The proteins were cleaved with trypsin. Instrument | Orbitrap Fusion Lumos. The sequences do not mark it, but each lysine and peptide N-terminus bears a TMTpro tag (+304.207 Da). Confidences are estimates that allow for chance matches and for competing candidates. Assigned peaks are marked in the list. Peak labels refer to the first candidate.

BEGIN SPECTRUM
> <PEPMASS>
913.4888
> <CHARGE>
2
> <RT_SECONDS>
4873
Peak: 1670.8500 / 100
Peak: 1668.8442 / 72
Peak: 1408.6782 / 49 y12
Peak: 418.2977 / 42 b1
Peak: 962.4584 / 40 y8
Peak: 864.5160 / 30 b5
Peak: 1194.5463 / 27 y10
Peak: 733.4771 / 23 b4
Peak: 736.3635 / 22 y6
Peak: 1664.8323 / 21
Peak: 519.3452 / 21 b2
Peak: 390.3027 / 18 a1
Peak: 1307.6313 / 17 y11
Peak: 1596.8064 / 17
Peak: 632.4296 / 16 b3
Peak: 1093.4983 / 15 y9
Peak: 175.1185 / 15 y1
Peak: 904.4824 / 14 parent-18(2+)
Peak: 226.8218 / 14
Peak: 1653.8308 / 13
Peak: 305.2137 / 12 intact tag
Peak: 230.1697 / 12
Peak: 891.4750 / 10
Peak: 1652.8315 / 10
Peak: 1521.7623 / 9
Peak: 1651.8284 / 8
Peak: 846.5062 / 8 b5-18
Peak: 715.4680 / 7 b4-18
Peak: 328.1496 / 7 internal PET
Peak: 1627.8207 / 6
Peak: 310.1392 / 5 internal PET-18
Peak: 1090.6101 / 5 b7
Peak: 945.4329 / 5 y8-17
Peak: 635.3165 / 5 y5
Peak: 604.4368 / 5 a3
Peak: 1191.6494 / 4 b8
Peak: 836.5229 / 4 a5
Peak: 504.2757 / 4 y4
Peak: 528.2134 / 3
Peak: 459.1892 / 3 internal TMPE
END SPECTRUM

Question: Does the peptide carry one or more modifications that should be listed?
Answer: No.

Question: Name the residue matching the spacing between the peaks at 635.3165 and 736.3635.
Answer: gap=101.0470; residue=threonine (T); residue mass=101.0477

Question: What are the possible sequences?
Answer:
  LTLTMPETMSIER - near certain, 99%

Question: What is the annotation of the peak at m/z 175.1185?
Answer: At m/z 175.1185 the ion is y1, which denotes the last residue (R), charge 1+.

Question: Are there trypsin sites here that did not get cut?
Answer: Zero.

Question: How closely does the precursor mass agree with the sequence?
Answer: Expected m/z 913.4898; deviation -1.1 ppm.

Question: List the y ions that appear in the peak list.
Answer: y1, y4, y5, y6, y8, y9, y10, y11 and y12.